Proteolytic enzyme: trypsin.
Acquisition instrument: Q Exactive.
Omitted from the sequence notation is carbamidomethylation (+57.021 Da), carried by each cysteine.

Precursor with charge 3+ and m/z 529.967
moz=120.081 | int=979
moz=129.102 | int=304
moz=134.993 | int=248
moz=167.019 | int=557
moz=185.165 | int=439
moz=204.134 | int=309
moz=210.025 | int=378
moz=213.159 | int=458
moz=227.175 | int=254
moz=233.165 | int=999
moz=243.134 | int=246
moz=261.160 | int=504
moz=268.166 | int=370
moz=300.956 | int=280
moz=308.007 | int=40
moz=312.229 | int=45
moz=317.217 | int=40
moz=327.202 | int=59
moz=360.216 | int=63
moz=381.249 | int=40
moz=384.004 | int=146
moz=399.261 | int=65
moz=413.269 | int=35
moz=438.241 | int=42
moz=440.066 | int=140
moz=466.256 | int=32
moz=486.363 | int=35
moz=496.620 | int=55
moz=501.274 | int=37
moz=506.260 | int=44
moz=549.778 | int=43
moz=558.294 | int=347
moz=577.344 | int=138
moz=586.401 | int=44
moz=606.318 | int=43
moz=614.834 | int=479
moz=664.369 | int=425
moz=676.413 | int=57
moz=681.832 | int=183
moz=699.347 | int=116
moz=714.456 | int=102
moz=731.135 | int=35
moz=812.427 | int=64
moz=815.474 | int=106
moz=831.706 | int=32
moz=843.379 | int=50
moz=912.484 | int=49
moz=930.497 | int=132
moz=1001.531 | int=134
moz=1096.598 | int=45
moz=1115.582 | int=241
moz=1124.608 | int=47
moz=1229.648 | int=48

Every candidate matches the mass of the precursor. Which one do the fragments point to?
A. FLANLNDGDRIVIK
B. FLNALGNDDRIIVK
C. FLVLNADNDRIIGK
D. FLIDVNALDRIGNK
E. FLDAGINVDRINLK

C. Ion matches (b and y): 3 for A, 3 for B, 12 for C, 4 for D and 2 for E.

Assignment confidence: 0.99
What each peak is: 204.134 -> y2, 317.217 -> y3, 586.401 -> y5, 815.474 -> y7, 930.497 -> y8, 1001.531 -> y9, 501.274 -> y9²⁺, 1115.582 -> y10, 558.294 -> y10²⁺, 614.834 -> y11²⁺, 664.369 -> y12²⁺, 261.160 -> b2, 129.102 -> y1-H2O, 413.269 -> y4-NH3, 912.484 -> y8-H2O, 549.778 -> y10-NH3²⁺, 606.318 -> y11-NH3²⁺, 233.165 -> a2, 185.165 -> int(LV-CO), 213.159 -> int(LV), 227.175 -> int(II), 327.202 -> int(VLN), 120.081 -> immonium F